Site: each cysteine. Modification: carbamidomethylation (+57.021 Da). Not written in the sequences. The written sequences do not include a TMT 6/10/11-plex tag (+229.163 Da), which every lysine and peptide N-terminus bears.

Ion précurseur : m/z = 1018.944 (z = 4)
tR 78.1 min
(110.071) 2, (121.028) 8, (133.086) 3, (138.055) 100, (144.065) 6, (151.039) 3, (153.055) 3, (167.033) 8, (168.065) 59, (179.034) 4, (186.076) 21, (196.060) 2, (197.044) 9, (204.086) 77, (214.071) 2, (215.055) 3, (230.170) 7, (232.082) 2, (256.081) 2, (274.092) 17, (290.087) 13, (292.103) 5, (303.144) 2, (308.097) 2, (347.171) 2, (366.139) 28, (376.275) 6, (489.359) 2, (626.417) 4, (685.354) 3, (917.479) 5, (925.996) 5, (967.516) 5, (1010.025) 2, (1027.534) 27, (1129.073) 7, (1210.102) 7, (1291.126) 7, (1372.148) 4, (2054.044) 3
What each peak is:
- 376.28: y1 +K
- 489.36: y2 +L
- 626.42: y3 +H
- 138.06: HexNAc fragment
- 144.07: HexNAc fragment
- 168.07: HexNAc-2H2O
- 186.08: HexNAc-H2O
- 204.09: HexNAc
- 274.09: NeuAc-H2O
- 290.09: NeuGc-H2O
- 292.10: NeuAc
- 308.10: NeuGc
- 366.14: HexHexNAc
- 685.35: Y1^3+
- 926.00: Y0^2+
- 1027.53: Y1^2+
- 1129.07: Y2^2+
- 1210.10: Y3^2+
- 1291.13: Y4^2+
- 1372.15: Y5^2+
- 2054.04: Y1
- 110.07: imm H
- 230.17: intact tag
Proposed peptides:
#1 NENFN(+2220.77)FTEHLK at M+1 (90%)
Modified residues: an N-glycan of composition HexNAc4Hex5NeuAc1NeuGc1 on N5 | Elemental formula: C162[13C]8H265N25[15N]2O86 | Calculated monoisotopic mass: 4070.7402 Da | Intensity explained: 86% | Bonds covered: 3 of 10 | Protein: Haptoglobin (HP, Q2TBU0) | Residues: 282-292 | Precursor neutral mass: 4071.747 Da (M+1 peak)

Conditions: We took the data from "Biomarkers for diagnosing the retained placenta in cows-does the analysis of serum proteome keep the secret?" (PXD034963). Organism: Bos taurus. The study asked whether the serum proteome of dairy cows reveals biomarkers of retained placenta. Serum collected 12-24 h after calving from 9 cows with retained placenta and 6 with physiologic puerperium was compared by TMT-labelled LC-MS/MS, with each run holding five samples plus a pooled internal standard. Proteins were cut into peptides with trypsin. For these measurements the instrument was Q Exactive.